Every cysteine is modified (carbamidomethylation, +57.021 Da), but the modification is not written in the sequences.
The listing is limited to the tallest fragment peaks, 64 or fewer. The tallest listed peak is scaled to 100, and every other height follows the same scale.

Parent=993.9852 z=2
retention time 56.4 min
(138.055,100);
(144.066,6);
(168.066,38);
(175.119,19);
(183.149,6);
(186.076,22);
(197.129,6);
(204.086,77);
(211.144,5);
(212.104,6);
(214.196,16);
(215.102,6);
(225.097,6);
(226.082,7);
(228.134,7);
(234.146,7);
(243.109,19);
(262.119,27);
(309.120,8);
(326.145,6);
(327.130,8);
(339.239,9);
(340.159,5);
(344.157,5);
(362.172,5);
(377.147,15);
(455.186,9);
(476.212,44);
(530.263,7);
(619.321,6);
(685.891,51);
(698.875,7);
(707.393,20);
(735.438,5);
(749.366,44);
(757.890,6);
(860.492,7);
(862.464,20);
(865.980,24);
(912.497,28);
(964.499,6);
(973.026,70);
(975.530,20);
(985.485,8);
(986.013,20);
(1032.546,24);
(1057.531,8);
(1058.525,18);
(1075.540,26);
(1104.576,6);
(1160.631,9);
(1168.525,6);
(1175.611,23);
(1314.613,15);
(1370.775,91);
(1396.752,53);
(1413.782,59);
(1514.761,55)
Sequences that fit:
  QNTEPNQAELLGEDTLSK: 99%
Calculated mass: 1985.9542 Da; Matched intensity: 21%; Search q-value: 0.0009; Precursor neutral mass: 1985.956 Da; Order not shown by the fragments: Q1-N2, P5-Q7, G12-L16, S17-K18
What each peak is:
(138.055,100) [n/a];
(144.066,6) [n/a];
(168.066,38) [n/a];
(175.119,19) [n/a];
(183.149,6) [n/a];
(186.076,22) [n/a];
(197.129,6) [n/a];
(204.086,77) [n/a];
(211.144,5) [n/a];
(212.104,6) [n/a];
(214.196,16) [n/a];
(215.102,6) [n/a];
(225.097,6) [b2-H2O];
(226.082,7) [b2-NH3];
(228.134,7) [n/a];
(234.146,7) [y2];
(243.109,19) [b2];
(262.119,27) [n/a];
(309.120,8) [n/a];
(326.145,6) [b3-H2O];
(327.130,8) [b3-NH3];
(339.239,9) [n/a];
(340.159,5) [internal PNQ];
(344.157,5) [b3];
(362.172,5) [n/a];
(377.147,15) [n/a];
(455.186,9) [b4-H2O];
(476.212,44) [n/a];
(530.263,7) [n/a];
(619.321,6) [n/a];
(685.891,51) [n/a];
(698.875,7) [n/a];
(707.393,20) [n/a];
(735.438,5) [n/a];
(749.366,44) [y7];
(757.890,6) [y14(2+)];
(860.492,7) [n/a];
(862.464,20) [y8];
(865.980,24) [n/a];
(912.497,28) [n/a];
(964.499,6) [n/a];
(973.026,70) [n/a];
(975.530,20) [y9];
(985.485,8) [precursor-NH3(2+)];
(986.013,20) [n/a];
(1032.546,24) [n/a];
(1057.531,8) [n/a];
(1058.525,18) [n/a];
(1075.540,26) [n/a];
(1104.576,6) [y10];
(1160.631,9) [n/a];
(1168.525,6) [n/a];
(1175.611,23) [y11];
(1314.613,15) [n/a];
(1370.775,91) [n/a];
(1396.752,53) [n/a];
(1413.782,59) [n/a];
(1514.761,55) [y14]

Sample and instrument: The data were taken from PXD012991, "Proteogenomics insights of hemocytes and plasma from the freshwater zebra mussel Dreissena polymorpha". The sample comes from Dreissena polymorpha. Proteolysis: trypsin. Note that the instrument was Q Exactive.